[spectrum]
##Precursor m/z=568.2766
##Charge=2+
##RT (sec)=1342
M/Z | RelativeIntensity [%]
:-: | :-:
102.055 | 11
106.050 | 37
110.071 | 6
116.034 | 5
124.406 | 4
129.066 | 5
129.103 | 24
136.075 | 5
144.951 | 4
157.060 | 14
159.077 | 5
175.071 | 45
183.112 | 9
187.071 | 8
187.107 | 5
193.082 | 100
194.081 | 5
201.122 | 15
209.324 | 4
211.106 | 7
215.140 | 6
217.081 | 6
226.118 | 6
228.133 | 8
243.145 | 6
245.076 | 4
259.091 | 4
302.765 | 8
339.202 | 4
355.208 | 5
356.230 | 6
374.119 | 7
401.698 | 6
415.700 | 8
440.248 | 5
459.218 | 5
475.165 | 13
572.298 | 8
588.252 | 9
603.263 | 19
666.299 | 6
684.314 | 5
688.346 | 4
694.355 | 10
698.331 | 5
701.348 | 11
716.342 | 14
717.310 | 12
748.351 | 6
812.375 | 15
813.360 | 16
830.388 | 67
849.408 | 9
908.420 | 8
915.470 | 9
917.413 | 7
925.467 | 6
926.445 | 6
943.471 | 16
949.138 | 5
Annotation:
E immonium 102.055
y1 106.050
y2-H2O 175.071
int IS-H2O 183.112
y2 193.082
int IS 201.122
b2-NH3 211.106
int TD 217.081
b2 228.133
int NK 243.145
int DE 245.076
int EE 259.091
b3-NH3 339.202
b3 356.230
int DEE 374.119
b7++ 415.700
b4-NH3 440.248
int NKTD 459.218
int TDEE 475.165
b5 572.298
b6-NH3 684.314
b6 701.348
b7-H2O 812.375
b7-NH3 813.360
b7 830.388
y8 908.420
b8-H2O 925.467
b8-NH3 926.445
b8 943.471
Ranking:
  LNKTDEEISS 99%
Molecular formula: C46H78N12O21 | Calculated mass: 1134.5404 Da | Precursor error: -1.6 ppm | Backbone bonds with an ion: 7 of 9 | Observed mass: 1134.539 Da | Residues the ladder does not order: L1-N2, T4-D5

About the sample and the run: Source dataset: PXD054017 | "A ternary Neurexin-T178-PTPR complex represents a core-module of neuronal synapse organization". The study covers Mus musculus and Rattus norvegicus. Proteins were digested with trypsin.